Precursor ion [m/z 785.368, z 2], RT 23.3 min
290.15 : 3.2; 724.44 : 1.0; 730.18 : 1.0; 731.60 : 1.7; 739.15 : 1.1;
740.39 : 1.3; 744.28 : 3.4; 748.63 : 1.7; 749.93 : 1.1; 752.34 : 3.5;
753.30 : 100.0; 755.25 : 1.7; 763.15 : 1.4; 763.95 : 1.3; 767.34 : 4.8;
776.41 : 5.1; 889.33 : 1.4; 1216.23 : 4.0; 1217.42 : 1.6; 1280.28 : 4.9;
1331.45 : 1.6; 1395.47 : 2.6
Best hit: [TMT6plex]-STTQELM[Oxidation]EDDR, 90%
Modified residues: a TMT 6/10/11-plex tag on the N-terminus and oxidation on M7 | Molecular formula: C59[13C]4H105N16[15N]O27S | Bond coverage: 3 of 10 | Organism: Homo sapiens | Residues whose order the peaks leave open: S1-L6, M7-D9
Assignments: y2 at 290.15, b6 at 889.33, b9 at 1280.28, b10 at 1395.47

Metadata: The sample was obtained from Homo sapiens. The sample: run type: fraction series; material: hiPSC-derived pancreatic endocrine cells and adult pancreatic islets (mixed in TMT pool); extract: basic pH reversed-phase peptide fraction. Protease used: trypsin. Instrument = Orbitrap Fusion; fragmentation = CID. Fragments were measured at unit resolution, so match them within 0.5 m/z.